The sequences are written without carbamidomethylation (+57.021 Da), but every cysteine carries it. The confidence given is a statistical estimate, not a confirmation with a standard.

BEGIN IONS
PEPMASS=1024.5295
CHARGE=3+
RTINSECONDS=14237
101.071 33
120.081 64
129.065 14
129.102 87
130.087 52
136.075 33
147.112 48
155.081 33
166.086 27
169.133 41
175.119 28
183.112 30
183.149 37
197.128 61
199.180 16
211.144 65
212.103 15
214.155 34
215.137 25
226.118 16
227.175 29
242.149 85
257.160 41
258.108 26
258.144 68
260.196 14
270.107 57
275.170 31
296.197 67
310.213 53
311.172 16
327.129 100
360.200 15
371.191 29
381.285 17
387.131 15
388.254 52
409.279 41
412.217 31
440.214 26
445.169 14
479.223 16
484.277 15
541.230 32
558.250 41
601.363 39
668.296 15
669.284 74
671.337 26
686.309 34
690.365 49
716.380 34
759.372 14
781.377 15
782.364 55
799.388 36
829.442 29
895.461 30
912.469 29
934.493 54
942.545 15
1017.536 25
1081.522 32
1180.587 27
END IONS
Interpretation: QISDNQILLQELGPGDGIVM(ox)AFDNVLQK
Chance of being right: 99%
Molecular formula: C134H219N35O45S; Calculated mass: 3070.5645 Da; Error: +0.7 ppm; Intensity explained: 66%; From protein: Utrophin (UTRN, P46939); Protein positions: 2373-2400; Stretches of unproven order: Q1-I2, S3-N5, L9-E11, L12-I18, A21-F22, N24-V25
Fragment annotation: 101.07: a1 | 120.08: imm F | 129.10: y1-18 | 130.09: y1-17 | 147.11: y1 | 155.08: int(GP) | 199.18: int(IL-28) | 212.10: int(GPG) | 214.16: a2 | 227.18: int(IL) | 242.15: b2 | 257.16: y2-18 | 258.11: int(QE) | 258.14: y2-17 | 270.11: int(PGD) | 275.17: y2 | 311.17: b3-18 | 327.13: int(GPGD) | 371.19: int(LQE) | 388.25: y3 | 440.21: int(PGDGI) | 445.17: int(SDNQ) | 484.28: int(LLQE) | 541.23: b5-17 | 558.25: b5 | 601.36: y5 | 668.30: b6-18 | 669.28: b6-17 | 686.31: b6 | 716.38: y6 | 781.38: b7-18 | 782.36: b7-17 | 799.39: b7 | 895.46: y17(2+) | 912.47: b8 | 934.49: y8 | 1017.54: y9-64 | 1081.52: y9 | 1180.59: y10

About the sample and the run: organism=Homo sapiens. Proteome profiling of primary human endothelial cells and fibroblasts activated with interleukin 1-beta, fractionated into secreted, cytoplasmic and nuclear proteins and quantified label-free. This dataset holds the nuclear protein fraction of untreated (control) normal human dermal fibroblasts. The sample: material: primary fibroblasts; treatment: untreated control; extract: nuclear protein fraction; method: LC-MS/MS Q Exactive, data-dependent, label-free. Digestion protease: trypsin. Frag. method: HCD.